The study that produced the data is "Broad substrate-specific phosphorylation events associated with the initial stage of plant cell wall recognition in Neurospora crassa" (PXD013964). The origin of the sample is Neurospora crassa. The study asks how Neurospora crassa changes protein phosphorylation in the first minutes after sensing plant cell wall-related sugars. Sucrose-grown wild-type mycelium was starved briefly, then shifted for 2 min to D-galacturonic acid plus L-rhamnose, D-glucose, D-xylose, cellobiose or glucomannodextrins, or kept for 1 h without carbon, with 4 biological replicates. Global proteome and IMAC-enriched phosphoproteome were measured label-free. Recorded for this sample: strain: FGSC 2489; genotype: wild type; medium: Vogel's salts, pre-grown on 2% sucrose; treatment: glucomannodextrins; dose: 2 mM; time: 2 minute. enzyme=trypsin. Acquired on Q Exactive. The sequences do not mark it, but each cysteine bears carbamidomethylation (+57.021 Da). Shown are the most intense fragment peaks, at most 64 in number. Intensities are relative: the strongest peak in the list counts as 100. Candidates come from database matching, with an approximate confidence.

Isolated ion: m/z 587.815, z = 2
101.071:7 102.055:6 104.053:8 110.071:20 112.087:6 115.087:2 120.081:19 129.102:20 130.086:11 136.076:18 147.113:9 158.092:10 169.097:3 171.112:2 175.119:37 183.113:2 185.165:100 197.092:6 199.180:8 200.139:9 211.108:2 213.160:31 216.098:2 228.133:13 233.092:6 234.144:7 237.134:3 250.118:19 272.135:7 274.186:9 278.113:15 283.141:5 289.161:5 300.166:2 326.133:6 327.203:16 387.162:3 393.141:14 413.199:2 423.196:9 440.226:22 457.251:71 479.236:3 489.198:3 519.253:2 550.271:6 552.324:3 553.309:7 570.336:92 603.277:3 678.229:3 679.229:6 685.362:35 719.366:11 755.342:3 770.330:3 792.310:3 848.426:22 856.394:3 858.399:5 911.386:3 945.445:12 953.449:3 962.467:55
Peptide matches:
* VINYDLPANR (prob. 99%)
Chemical formula: C52H83N15O16
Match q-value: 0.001
Protein match: ATP-dependent RNA helicase eIF4A (tif-1, Q7RV88)
Position in protein: 335-344
Peaks accounted for: y1 +R 175.119; y2 +N 289.161; y4 +PA 457.251; y5 +L 570.336; y6 +D 685.362; y7 +Y 848.426; y8 +N 962.467; b2 +VI 213.160; b3 +N 327.203; y1-NH3 158.092; y2-NH3 272.135; y4-NH3 440.226; y5-NH3 553.309; y8-NH3 945.445; a2 185.165; internal PA 169.097; internal IN-CO 200.139; internal IN 228.133; internal NY-CO 250.118; internal NY 278.113; internal PAN 283.141; internal NYD 393.141; imm(R-NH3) 112.087; imm(Y) 136.076